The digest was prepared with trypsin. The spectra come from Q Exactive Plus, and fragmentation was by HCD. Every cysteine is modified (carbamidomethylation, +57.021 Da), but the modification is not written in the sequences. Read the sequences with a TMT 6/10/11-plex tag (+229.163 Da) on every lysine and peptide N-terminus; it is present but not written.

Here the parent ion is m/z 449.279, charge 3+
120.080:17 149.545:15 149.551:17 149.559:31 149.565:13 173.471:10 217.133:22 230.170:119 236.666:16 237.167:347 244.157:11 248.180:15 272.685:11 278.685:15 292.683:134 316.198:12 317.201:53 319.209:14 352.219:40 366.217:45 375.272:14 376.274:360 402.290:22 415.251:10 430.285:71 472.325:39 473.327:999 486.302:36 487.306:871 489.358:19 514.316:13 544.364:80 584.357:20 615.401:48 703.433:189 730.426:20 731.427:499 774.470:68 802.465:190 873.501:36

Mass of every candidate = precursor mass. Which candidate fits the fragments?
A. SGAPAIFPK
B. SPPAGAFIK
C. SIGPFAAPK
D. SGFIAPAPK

It's C: SIGPFAAPK.

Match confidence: 0.99
Fragment annotation:
  473.327 y2
  487.306 b3
  731.427 b5
  376.274 y1
  237.167 y2++
  802.465 b6
  703.433 a5
  230.170 intact tag
  544.364 y3
  430.285 b2
  774.470 a6
  317.201 b1
  615.401 y4
  873.501 b7
  402.290 a2
  584.357 b4
  120.080 Imm-F
  272.685 y3++